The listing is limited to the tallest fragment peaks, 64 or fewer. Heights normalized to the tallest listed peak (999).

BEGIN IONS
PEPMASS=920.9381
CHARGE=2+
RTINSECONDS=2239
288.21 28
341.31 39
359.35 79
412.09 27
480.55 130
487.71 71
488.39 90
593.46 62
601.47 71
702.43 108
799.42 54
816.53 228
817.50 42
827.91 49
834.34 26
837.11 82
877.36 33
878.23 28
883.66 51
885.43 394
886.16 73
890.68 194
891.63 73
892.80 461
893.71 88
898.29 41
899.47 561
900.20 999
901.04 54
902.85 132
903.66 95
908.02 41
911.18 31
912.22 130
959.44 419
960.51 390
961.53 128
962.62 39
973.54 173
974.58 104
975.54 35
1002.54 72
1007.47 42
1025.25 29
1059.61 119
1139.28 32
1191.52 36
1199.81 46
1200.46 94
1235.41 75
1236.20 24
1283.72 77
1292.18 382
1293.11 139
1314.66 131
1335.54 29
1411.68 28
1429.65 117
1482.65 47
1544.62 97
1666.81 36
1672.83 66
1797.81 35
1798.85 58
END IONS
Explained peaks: y2 +LR 288.21, y3 +A 359.35, y4 +E 488.39, y5 +L 601.47, y6 +T 702.43, y7 +N 816.53, y9 +SV 1002.54, y10 +G 1059.61, y13 +N(-nh3)GT 1314.66, y14 +D 1429.65, y15 +D 1544.62, y17 +GA 1672.83, y17++ 837.11, y18++ +P 885.43, b5 412.09, b12 1025.25, b13 +N 1139.28, b16 +TLE 1482.65, b18 +AL 1666.81, y3-H2O 341.31, y12-H2O 1199.81, y14-H2O 1411.68, y17-H2O++ 827.91, b12-H2O 1007.47, b15-H2O 1335.54, precursor-H2O++ 912.22, y7 isotope 817.50
Putative peptide: APGADDN(-nh3)GTGSVNTLEALR
Reliability: medium, 65%
Close rivals: n/a

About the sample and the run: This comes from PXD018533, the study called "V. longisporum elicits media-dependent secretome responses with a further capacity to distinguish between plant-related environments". The sample was sourced from Verticillium longisporum. Sample conditions: strain: Vl43; material: culture supernatant (exoproteome); medium: simulated xylem medium; time: 4 days in test medium after 4 days pre-culture. Digestion: trypsin. Spectra were acquired by CID fragmentation; the instrument was LTQ Orbitrap Velos. Fragment tolerance: 0.5 m/z.